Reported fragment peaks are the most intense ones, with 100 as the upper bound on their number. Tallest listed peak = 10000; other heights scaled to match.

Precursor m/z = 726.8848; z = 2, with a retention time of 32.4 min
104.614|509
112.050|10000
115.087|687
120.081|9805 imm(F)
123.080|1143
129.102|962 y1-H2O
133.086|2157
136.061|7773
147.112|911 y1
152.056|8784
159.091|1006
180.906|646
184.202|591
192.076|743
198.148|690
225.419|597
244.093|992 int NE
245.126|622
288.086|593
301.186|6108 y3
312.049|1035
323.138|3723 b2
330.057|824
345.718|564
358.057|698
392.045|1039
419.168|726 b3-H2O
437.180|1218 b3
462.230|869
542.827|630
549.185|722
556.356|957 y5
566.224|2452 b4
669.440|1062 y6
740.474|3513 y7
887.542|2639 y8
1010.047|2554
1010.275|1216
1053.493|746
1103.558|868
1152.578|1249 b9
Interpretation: [+27.9949]-FFNEFAIRVPGK
How sure: fairly confident
Formula: C70H101N17O17; Monoisotopic mass: 1451.7561 Da; Organism: Caulobacter vibrioides; Measured neutral mass: 1451.755 Da

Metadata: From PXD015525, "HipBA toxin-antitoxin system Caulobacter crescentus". Source species: Caulobacter vibrioides NA1000. Recorded for this sample: strain: NA1000; material: cells; genotype: wild type; time: exponential phase; medium: PYE; extract: SCX fraction, IMAC phosphopeptide enrichment. The proteins underwent trypsin digestion. The instrument in this experiment was Q Exactive; ions were fragmented by HCD.